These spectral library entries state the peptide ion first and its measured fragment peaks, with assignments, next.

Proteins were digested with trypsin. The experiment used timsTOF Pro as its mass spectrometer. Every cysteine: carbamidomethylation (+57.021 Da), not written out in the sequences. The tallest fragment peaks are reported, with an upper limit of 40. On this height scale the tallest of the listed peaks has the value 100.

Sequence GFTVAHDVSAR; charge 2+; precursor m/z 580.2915
958.456 | 6
955.484 | 13 y9
911.455 | 6
855.443 | 29 y8 iso1
854.438 | 29 y8
755.371 | 100 y7
747.402 | 7
747.384 | 6
729.322 | 6
715.184 | 8
684.332 | 85 y6
654.243 | 7
624.325 | 6
582.264 | 10
572.718 | 6
571.734 | 6
567.344 | 5
556.763 | 7
551.780 | 9 y10²⁺
547.276 | 42 y5
526.162 | 5
516.699 | 5
478.244 | 25 y9²⁺
476.238 | 8
452.226 | 6
432.253 | 34 y4
430.220 | 12
423.196 | 13 int. VAHD
417.030 | 8
387.188 | 18
378.686 | 12
360.673 | 5
360.203 | 7
342.671 | 10 y6²⁺
306.141 | 24 b3
301.611 | 6
289.135 | 9
284.163 | 5
276.148 | 5
220.102 | 7
Assignment confidence: 0.99